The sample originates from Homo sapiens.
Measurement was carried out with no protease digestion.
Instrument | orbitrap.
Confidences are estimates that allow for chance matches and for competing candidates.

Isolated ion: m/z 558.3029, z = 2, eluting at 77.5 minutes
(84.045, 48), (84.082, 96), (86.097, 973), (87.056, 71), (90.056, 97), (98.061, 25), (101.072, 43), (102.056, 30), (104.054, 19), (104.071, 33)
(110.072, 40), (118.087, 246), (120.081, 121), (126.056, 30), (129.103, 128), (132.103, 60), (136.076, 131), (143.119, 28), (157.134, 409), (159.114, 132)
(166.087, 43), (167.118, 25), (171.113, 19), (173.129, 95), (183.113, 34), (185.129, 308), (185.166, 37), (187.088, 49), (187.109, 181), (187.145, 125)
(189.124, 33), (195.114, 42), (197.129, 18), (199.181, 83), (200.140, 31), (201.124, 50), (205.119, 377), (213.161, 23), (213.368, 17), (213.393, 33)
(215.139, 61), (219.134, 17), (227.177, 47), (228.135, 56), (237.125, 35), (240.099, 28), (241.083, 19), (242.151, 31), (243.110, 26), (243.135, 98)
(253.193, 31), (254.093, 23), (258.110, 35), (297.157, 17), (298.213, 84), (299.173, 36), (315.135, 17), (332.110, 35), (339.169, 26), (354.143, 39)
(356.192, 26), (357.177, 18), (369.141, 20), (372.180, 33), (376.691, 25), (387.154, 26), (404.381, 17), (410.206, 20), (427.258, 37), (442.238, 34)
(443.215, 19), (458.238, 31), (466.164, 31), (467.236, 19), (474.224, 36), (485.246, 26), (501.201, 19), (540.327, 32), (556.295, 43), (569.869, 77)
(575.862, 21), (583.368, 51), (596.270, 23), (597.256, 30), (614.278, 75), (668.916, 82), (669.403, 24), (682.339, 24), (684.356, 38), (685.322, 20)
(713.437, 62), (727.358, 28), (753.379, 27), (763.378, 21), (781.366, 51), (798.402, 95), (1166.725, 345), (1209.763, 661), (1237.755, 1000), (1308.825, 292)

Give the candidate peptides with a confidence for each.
{"ALLEEQNLSV": "99%"}

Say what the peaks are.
{"118.087": "y1", "205.119": "y2", "185.129": "b2", "298.213": "b3", "427.258": "b4", "556.295": "b5", "684.356": "b6", "798.402": "b7", "187.109": "y2-H2O", "167.118": "b2-H2O", "781.366": "b7-NH3", "157.134": "a2", "356.192": "int(QNL)", "369.141": "int(EEQ-H2O)", "372.180": "int(LEE)", "387.154": "int(EEQ)", "84.045": "Imm-E-H2O", "86.097": "Imm-L/I", "87.056": "Imm-N", "101.072": "Imm-Q", "102.056": "Imm-E"}